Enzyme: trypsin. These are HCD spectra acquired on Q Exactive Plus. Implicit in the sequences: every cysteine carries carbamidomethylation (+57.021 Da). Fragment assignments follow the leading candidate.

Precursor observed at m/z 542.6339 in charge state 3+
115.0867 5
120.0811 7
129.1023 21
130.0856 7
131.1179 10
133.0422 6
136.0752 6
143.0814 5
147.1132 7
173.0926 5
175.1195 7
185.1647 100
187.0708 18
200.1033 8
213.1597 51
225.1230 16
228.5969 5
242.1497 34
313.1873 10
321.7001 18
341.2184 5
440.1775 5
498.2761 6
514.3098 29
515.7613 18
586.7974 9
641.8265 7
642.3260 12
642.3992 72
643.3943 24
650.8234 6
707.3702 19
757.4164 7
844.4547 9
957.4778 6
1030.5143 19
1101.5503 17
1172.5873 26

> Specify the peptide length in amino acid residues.
Peptide length = 15 residues.

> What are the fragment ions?
y1 147.1132
y5 642.3992
y5^2+ 321.7001
y6 757.4164
y7 844.4547
y9 1030.5143
y9^2+ 515.7613
y10 1101.5503
y11 1172.5873
y11^2+ 586.7974
y12^2+ 650.8234
y13^2+ 707.3702
b2 213.1597
y1-H2O 129.1023
y1-NH3 130.0856
y5-NH3^2+ 313.1873
y12-H2O^2+ 641.8265
a2 185.1647
internal AA-CO 115.0867
internal AA 143.0814
internal GE 187.0708
internal QA 200.1033
internal IQ 242.1497
internal VIQ 341.2184
y12-H2O^2+ isotope 642.3260

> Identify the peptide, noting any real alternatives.
#1 IVIQAAGESDPERLK (prob. 99%)

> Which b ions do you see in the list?
b2.

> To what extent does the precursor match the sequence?
With a calculated m/z of 542.6334, the error comes to +0.9 ppm.

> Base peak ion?
Peak at m/z 185.1647, assigned a2: the first 2 residues (IV), charge 1+, minus CO.

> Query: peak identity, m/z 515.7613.
The identity of the m/z 515.7613 peak is y9^2+: the last 9 residues (GESDPERLK), charge 2+.